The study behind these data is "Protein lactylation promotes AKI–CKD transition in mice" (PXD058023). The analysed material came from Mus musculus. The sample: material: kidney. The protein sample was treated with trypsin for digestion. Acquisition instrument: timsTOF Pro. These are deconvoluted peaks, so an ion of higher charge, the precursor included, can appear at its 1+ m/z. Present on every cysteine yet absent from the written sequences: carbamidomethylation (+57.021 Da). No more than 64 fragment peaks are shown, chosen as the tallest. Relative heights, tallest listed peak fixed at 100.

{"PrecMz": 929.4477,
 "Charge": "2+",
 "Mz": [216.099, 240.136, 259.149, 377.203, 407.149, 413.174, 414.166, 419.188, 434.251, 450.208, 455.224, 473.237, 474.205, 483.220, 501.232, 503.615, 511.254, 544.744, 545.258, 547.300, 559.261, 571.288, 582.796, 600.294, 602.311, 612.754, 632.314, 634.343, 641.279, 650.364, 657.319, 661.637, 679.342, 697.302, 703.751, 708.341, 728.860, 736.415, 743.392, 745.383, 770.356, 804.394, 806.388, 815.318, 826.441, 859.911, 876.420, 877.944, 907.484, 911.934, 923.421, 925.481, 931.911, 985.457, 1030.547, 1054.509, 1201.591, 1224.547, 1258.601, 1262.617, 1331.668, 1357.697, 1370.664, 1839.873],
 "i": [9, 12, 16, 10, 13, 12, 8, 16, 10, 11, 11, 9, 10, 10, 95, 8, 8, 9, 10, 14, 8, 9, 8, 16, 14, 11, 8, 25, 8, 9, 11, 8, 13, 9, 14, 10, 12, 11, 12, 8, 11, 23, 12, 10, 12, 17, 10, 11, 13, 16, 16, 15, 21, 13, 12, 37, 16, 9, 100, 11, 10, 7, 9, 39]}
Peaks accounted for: y3 +TEK 377.203, y5 +GK[+72.0211] 634.343, y7 +YQ 925.481, y8 +E 1054.509, y9 +F 1201.591, y10 +G 1258.601, y11(2+) +V 679.342, b5 501.232, b6 +V 600.294, b7 +G 657.319, b8 +F 804.394, b11 +EYQ 1224.547, y6-NH3 745.383, b4-NH3 413.174, b5-H2O 483.220, a5 473.237, QS internal 216.099
Sequence: VDQSAVGFEYQGK[+72.0211]TEK
Estimated confidence: 25%
Other contenders: VDQSAVGFEYQGKTEK[+72.0211] (10%)
Same sequence; the site is what is uncertain.
Neutral mass: 1856.881 Da